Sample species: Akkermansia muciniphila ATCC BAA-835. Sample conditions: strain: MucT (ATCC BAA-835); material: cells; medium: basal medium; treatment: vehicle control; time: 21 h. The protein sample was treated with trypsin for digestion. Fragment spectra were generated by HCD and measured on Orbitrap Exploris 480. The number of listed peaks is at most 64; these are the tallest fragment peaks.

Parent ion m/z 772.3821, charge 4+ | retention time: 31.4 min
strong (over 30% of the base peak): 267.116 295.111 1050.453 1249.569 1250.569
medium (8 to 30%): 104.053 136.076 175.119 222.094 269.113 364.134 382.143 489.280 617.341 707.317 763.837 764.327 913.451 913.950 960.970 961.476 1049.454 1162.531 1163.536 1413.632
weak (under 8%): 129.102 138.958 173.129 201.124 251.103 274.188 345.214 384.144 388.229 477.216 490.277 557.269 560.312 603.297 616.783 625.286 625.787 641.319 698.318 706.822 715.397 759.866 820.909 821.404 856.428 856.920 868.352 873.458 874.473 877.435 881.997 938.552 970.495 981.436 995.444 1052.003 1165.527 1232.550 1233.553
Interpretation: GMKNTAEGYNVATDKYEDLLSAGVVDPTK, 60%
Measured neutral mass: 3085.499 Da
Assignments: {"104.053": "immonium M", "129.102": "y1-H2O", "136.076": "immonium Y", "345.214": "y3", "603.297": "b6", "641.319": "y18 3+", "715.397": "y7", "856.428": "y9-NH3", "873.458": "y9", "961.476": "y18 2+", "1049.454": "b10-NH3", "1165.527": "b11"}